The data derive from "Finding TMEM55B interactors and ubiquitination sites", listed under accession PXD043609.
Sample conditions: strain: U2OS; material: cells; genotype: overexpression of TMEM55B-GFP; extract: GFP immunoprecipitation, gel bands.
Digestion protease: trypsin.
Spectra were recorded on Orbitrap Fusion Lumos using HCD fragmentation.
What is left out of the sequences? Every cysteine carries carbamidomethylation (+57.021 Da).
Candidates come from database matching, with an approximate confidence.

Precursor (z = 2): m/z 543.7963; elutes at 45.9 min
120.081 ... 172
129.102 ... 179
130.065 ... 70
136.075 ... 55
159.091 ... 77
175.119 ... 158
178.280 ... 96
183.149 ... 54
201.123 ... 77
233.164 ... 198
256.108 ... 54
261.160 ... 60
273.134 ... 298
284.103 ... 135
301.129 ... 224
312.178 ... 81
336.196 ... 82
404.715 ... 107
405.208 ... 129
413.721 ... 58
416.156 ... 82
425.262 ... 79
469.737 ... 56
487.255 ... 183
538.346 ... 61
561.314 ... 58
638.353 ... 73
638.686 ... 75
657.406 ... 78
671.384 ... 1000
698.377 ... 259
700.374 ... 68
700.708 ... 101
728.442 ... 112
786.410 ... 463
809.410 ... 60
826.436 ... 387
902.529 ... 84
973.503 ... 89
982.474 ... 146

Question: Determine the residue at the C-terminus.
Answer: The residue is arginine (R).

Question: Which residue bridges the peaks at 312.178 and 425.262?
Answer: A gap of 113.084 fits leucine or isoleucine (L/I), residue mass 113.084.

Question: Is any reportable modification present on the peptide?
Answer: No, there is none to report.

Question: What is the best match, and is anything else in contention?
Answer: LFQCLLHR
Assignment confidence: confident, 99%

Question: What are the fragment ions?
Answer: 175.12: y1, 312.18: y2, 425.26: y3, 538.35: y4, 698.38: y5, 826.44: y6, 413.72: y6^2+, 973.50: y7, 487.26: y7^2+, 261.16: b2, 809.41: y6-NH3, 405.21: y6-NH3^2+, 233.16: a2, 120.08: immonium F

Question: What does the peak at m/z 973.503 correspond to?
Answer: m/z 973.503 represents y7, namely the last 7 residues (FQCLLHR), charge 1+.

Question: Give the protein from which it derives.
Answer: X-ray repair cross-complementing protein 5 (XRCC5, P13010), residues 490 to 497.

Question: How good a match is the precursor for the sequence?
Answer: Since the calculated m/z is 543.7975, the error works out to -2.2 ppm.